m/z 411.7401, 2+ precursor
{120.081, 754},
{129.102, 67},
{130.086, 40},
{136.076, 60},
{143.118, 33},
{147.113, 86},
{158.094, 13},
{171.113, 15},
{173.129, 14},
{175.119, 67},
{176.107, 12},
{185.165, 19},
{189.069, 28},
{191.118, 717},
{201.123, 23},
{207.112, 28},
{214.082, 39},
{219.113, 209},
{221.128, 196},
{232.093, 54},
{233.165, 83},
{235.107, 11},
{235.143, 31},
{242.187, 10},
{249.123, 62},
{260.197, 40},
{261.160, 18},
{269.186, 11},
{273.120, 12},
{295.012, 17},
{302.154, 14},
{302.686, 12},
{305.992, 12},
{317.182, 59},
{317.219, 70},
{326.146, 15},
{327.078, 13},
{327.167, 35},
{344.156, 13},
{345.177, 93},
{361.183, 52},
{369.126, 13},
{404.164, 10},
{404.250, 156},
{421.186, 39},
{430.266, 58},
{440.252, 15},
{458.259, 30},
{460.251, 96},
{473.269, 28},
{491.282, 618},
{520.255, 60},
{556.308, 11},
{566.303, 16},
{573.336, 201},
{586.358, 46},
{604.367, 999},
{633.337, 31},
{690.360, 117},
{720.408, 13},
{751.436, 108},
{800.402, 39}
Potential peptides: {"AFISSGLK": "99%"}
Elemental formula: C38H63N9O11
Precursor mass error: +1.1 ppm
Share of listed intensity explained: 74%
Cleavages seen: 7 of 7
Neutral mass: 821.466 Da
Residues whose order the peaks leave open: none
Interpreted peaks:
120.081	Imm-F
129.102	y1-H2O
130.086	y1-NH3
143.118	GL-CO internal
147.113	y1
171.113	GL internal
173.129	IS-CO internal
191.118	a2
201.123	IS internal
214.082	SSG-H2O internal
219.113	b2
232.093	SSG internal
233.165	FI-CO internal
242.187	y2-H2O
260.197	y2
261.160	FI internal
302.686	y6 2+
317.219	y3
345.177	ISSG internal
404.250	y4
473.269	y5-H2O
491.282	y5
586.358	y6-H2O
604.367	y6
751.436	y7

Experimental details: The sample was sourced from Homo sapiens. MS/MS fragmentation: HCD.